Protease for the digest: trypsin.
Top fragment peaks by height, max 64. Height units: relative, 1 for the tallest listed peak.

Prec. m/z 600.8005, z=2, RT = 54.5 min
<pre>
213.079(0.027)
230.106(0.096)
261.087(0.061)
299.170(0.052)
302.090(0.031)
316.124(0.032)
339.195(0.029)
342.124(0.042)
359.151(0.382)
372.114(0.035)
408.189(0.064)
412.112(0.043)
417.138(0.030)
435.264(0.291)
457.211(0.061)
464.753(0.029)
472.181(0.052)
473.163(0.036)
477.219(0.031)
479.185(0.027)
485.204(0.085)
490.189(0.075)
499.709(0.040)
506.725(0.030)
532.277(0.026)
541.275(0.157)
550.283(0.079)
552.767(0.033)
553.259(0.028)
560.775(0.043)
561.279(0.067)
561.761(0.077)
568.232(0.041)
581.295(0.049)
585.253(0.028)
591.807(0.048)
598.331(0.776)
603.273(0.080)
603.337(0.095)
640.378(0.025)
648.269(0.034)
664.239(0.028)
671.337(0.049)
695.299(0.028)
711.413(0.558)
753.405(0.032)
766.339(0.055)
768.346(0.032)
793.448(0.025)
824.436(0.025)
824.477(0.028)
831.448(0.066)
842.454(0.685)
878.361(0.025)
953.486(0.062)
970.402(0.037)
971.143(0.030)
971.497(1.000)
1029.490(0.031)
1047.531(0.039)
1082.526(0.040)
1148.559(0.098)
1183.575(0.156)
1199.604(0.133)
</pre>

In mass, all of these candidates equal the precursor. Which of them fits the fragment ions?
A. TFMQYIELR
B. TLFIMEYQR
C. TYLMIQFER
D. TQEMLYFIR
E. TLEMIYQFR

TQEMLYFIR, candidate D.

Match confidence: 99%
Fragment matches: {"internal EM": 261.09, "b3-NH3": 342.12, "b3": 359.15, "y3": 435.26, "b4-H2O": 472.18, "b4-NH3": 473.16, "b4": 490.19, "y8-H2O++": 541.28, "y8++": 550.28, "y4-NH3": 581.30, "precursor-H2O++": 591.81, "y4": 598.33, "b5": 603.27, "y5": 711.41, "b6": 766.34, "y6": 842.45, "y7-H2O": 953.49, "y7": 971.50, "y8-NH3": 1082.53}